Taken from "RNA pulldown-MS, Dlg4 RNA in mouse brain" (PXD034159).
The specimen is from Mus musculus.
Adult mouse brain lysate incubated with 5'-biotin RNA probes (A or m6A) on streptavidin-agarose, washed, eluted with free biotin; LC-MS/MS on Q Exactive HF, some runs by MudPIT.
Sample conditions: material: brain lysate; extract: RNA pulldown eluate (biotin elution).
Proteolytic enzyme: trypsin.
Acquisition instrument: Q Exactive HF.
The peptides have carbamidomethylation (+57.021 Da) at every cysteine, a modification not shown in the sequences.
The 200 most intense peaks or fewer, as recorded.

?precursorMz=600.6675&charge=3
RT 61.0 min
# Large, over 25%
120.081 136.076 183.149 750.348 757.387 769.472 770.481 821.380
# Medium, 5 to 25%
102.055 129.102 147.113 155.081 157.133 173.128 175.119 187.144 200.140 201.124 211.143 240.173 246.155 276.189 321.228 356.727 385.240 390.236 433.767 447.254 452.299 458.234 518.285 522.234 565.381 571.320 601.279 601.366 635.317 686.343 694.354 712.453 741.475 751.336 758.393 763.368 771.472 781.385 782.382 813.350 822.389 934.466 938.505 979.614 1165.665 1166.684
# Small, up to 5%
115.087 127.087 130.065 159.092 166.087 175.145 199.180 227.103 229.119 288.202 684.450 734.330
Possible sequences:
1) RPVVLFGPIADIAM[Oxidation]ER 0.99
Calculated monoisotopic mass: 1798.9764 Da
Precursor mass error: +2.4 ppm
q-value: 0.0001
Organism: Mus musculus
Peak labels: E immonium (102.055); F immonium (120.081); internal GP-CO (127.087); internal GP (155.081); y1+ (175.119); internal PI-CO (183.149); internal DI-CO (201.124); internal PI (211.143); internal DI (229.119); b6++ (356.727); b7++ (385.240); b8++ (433.767); b4+ (452.299); y4-CH4SO+ (458.234); y4+ (522.234); b5+ (565.381); y5-CH4SO+ (571.320); y5+ (635.317); y6-CH4SO+ (686.343); b6+ (712.453); a7+ (741.475); y6+ (750.348); y7-CH4SO+ (757.387); y7-CH4SO+ iso1 (758.393); b7+ (769.472); b7+ iso1 (770.481); y7+ (821.380); y7+ iso1 (822.389); y8+ (934.466); b9+ (979.614); b11+ (1165.665)